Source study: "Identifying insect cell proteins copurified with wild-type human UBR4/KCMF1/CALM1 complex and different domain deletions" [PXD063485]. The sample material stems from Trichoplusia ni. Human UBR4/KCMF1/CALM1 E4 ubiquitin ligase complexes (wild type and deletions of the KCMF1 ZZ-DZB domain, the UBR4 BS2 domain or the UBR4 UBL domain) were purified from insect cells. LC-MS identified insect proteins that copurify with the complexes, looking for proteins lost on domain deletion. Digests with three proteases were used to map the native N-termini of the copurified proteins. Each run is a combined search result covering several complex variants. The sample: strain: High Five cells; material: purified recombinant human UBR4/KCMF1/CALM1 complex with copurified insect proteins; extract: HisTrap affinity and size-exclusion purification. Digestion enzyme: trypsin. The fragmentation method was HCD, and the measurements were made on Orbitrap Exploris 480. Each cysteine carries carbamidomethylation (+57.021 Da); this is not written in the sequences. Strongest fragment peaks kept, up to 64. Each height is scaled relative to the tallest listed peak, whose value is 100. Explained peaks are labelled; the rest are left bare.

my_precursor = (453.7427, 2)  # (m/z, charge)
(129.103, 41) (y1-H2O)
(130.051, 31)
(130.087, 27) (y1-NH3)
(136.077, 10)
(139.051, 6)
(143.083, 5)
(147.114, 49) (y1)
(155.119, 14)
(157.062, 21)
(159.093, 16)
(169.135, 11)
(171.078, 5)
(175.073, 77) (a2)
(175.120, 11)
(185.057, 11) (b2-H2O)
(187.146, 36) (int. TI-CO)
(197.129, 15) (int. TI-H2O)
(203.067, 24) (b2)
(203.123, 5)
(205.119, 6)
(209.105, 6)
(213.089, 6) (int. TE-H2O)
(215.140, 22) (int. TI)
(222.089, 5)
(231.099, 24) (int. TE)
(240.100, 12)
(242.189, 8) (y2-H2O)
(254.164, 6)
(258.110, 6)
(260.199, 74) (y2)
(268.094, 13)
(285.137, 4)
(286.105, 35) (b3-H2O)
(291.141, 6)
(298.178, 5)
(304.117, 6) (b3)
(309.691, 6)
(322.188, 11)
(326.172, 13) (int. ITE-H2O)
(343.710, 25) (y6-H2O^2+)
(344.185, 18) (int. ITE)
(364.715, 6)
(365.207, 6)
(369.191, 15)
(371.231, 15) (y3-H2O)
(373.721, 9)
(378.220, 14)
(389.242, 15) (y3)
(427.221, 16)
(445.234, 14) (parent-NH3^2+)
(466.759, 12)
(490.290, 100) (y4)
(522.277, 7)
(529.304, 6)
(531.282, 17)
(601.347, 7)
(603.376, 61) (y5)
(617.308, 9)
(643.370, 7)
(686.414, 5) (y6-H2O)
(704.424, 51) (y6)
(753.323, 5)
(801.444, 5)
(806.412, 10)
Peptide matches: {"DSTITELK": "almost certain"}
PTMs: none; Formula: C38H67N9O16; Mass error: +0.3 ppm; Share of listed intensity explained: 67%; Backbone bonds with an ion: 6 of 7; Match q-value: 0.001; Residues whose order the peaks leave open: D1-S2